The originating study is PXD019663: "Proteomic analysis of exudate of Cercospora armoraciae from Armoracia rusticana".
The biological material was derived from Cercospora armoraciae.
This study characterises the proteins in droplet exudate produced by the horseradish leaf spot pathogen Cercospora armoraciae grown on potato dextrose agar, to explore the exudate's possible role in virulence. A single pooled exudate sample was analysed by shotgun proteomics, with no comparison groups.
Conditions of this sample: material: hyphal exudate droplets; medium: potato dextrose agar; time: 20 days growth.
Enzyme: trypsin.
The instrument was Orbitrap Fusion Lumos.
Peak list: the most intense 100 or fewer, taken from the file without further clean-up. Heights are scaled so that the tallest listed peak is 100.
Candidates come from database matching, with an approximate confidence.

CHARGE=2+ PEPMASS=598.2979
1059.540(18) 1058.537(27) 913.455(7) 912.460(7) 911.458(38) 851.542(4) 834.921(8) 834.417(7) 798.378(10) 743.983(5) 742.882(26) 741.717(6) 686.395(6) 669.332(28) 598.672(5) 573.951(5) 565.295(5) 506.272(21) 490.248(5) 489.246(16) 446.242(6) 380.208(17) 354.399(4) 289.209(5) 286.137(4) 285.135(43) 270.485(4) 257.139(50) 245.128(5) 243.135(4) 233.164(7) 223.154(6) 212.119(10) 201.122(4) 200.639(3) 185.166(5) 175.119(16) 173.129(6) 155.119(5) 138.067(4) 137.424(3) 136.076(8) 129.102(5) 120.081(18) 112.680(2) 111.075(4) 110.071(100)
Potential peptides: {"HFLEYPFSR": "99%"}
Molecular formula: C58H78N14O14 | Theoretical neutral mass: 1194.5822 Da | Error: -0.8 ppm | Share of listed intensity explained: 75% | Specificity: one end was not made by the enzyme | Order not fixed by the main ion series: P6-S8
Peaks accounted for: Imm-H at 110.071 | a2 at 257.139 | b2 at 285.135 | y7 at 911.458 | y5 at 669.332 | y8 at 1058.537 | y4 at 506.272 | y8+i at 1059.540 | Imm-F at 120.081 | b3-H2O at 380.208 | y4-NH3 at 489.246 | y1 at 175.119 | y6 at 798.378 | Imm-Y at 136.076 | y7+i at 912.460 | y7+2i at 913.455 | y2-NH3 at 245.128 | y4-NH3+i at 490.248 | b2+i at 286.137 | int(LE) at 243.135 | Imm-H+i at 111.075